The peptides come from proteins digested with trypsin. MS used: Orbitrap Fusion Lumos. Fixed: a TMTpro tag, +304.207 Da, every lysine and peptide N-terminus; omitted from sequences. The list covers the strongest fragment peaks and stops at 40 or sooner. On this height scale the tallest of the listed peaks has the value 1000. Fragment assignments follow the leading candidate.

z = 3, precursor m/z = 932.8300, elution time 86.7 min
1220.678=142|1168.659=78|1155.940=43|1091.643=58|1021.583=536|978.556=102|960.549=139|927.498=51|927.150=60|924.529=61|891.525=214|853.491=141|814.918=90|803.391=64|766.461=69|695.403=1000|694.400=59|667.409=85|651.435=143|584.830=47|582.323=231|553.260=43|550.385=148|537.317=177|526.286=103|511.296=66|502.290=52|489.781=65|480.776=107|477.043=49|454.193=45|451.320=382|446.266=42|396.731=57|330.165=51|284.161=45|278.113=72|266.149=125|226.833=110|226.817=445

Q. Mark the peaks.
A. 695.403 = b3+ | 1021.583 = y7+ | 451.320 = y1+ | 582.323 = b2+ | 891.525 = b5+ | 550.385 = y2+ | 651.435 = y3+ | 1220.678 = b8+ | 853.491 = y5+ | 960.549 = b6-H2O+ | 266.149 = PVS-H2O internal | 526.286 = PVSIE internal | 978.556 = b6+ | 667.409 = a3+ | 1168.659 = y8+ | 278.113 = YN internal | 766.461 = y4+ | 511.296 = y7++ | 924.529 = y6+ | 927.150 = precursor-NH3+++ | 1091.643 = b7+ | 502.290 = y7-H2O++ | 330.165 = SIE internal | 584.830 = y8++ | 284.161 = PVS internal

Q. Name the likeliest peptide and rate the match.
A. NYIPVSIEYNMFPASDTVK
Match confidence: 99%

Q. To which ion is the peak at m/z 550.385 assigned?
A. Peak at m/z 550.385, assigned y2+: the last 2 residues (VK), charge 1+.

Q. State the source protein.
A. Uncharacterized protein (Bd1580, Q6MMP6), residues 271 to 289.